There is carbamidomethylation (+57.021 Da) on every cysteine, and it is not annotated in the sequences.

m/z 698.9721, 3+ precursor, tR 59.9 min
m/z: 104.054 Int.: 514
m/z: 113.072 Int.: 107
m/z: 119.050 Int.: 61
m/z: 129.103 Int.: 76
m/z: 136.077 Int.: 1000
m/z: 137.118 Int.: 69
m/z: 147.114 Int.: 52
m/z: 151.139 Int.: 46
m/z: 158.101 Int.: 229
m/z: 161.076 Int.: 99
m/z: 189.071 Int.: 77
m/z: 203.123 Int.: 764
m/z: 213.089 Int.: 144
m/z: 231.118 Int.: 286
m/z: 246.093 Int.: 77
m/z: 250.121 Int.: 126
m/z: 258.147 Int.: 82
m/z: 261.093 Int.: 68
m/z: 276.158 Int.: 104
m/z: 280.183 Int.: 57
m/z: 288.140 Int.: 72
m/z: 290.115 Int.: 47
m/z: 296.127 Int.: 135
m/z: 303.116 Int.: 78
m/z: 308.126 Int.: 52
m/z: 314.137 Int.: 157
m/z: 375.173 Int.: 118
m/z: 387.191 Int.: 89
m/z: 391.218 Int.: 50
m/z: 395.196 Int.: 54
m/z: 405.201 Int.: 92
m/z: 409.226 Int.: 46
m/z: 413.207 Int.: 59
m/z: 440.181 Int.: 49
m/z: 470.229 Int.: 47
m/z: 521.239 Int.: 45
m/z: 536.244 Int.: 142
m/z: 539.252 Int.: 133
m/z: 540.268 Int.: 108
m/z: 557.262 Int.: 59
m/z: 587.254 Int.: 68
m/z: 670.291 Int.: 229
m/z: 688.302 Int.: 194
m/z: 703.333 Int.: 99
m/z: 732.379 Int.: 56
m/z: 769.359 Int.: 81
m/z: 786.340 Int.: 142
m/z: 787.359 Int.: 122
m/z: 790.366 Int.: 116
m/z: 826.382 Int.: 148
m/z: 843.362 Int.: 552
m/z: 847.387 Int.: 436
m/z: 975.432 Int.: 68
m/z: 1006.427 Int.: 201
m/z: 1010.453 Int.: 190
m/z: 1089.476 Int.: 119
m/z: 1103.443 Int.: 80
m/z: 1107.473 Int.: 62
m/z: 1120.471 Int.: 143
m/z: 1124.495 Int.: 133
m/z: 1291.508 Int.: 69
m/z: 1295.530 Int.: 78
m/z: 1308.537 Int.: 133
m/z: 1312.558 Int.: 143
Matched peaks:
147.114	y1
276.158	y2
405.201	y3
536.244	y4
786.340	y6
843.362	y7
1006.427	y8
1120.471	y9
1308.537	y11
231.118	b2
288.140	b3
375.173	b4
587.254	b6
688.302	b7
975.432	b10
1089.476	b11
129.103	y1-H2O
258.147	y2-H2O
387.191	y3-H2O
1103.443	y9-NH3
1291.508	y11-NH3
670.291	b7-H2O
769.359	b8-H2O
826.382	b9-H2O
203.123	a2
161.076	int(GM-CO)
189.071	int(GM)
213.089	int(PD)
246.093	int(MN)
261.093	int(ME)
290.115	int(YGS-H2O)
296.127	int(PDT-H2O)
303.116	int(GMN)
308.126	int(YGS)
314.137	int(PDT)
413.207	int(PDTV)
470.229	int(PDTVG)
104.054	M immonium
136.077	Y immonium
Putative peptide: MVGSPDTVGMNYGSYMEEK
Estimated probability: 0.99
Precursor mass error: +9.6 ppm
Bonds covered: 14 of 18
From protein: Transcriptional regulator ERG (ERG, P11308)
Taxon: Homo sapiens
Precursor neutral mass: 2093.894 Da
Residues whose order the peaks leave open: M1-V2, P5-D6, G9-M10, S14-Y15

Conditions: The material is from Homo sapiens. Sample conditions: extract: whole proteome; method: triplex SILAC (light/medium/heavy), basic reversed-phase fractionation, Q Exactive; silac mix: light lenalidomide 1 uM, medium lenalidomide 10 uM, heavy DMSO; fraction: 02. The enzyme used for digestion was trypsin. The method of fragmentation was HCD.